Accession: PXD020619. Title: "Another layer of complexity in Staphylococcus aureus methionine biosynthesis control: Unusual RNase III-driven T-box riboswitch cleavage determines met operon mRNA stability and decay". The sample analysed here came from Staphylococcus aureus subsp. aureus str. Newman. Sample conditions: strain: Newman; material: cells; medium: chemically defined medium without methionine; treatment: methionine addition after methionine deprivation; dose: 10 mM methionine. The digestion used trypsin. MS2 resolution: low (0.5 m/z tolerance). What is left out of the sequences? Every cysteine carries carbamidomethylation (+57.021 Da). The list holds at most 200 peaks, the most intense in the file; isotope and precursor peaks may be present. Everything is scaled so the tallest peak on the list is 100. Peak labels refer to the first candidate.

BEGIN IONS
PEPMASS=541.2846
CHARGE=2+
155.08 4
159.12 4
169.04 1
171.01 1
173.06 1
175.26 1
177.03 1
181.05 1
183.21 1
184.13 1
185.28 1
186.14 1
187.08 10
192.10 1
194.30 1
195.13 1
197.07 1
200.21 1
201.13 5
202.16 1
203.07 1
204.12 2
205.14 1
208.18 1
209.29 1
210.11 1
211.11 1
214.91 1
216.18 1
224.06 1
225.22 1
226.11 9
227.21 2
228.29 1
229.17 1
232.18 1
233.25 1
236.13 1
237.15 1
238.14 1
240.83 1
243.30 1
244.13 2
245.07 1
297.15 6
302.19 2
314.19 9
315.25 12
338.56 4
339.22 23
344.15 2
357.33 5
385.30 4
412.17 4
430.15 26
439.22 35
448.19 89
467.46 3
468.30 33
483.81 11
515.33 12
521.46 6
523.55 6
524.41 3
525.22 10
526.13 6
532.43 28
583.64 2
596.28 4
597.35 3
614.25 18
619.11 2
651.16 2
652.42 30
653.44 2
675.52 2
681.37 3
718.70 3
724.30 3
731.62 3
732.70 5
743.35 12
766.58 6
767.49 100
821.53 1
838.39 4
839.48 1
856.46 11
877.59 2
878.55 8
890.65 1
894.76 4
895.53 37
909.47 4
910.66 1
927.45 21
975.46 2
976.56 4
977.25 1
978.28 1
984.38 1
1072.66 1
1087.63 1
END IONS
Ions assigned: y1 155.08; a2 159.12; b2 187.08; y2 226.11; b3-H2O 297.15; b3 315.25; y3 339.22; b4-H2O 412.17; b4 430.15; y8-H2O²⁺ 439.22; y8²⁺ 448.19; y4 468.30; y9²⁺ 483.81; a5 515.33; y5-H2O 521.46; b5-H2O 525.22; precursor-H2O²⁺ 532.43; b6-H2O 596.28; b6 614.25; y6 652.42; y6 M+1 653.44; b7 743.35; y7 767.49; b8-H2O 838.39; b8 856.46; y8-NH3 878.55; y8 895.53; b9-H2O 909.47; b9-H2O M+1 910.66; b9 927.45
Sequence: DAQDIAELAK(+8)
Confidence in the match: confident
PTMs: a heavy SILAC label on K10
Theoretical neutral mass: 1080.5543 Da
Precursor error: +0.4 ppm
Share of listed intensity explained: 83%
Bond coverage: 8 of 9
Source protein: Uncharacterized hydrolase SAV2581 (SAV2581, Q99R57)
Position in protein: 81-90
Organism: Staphylococcus aureus
Residues the ladder does not order: I5-A6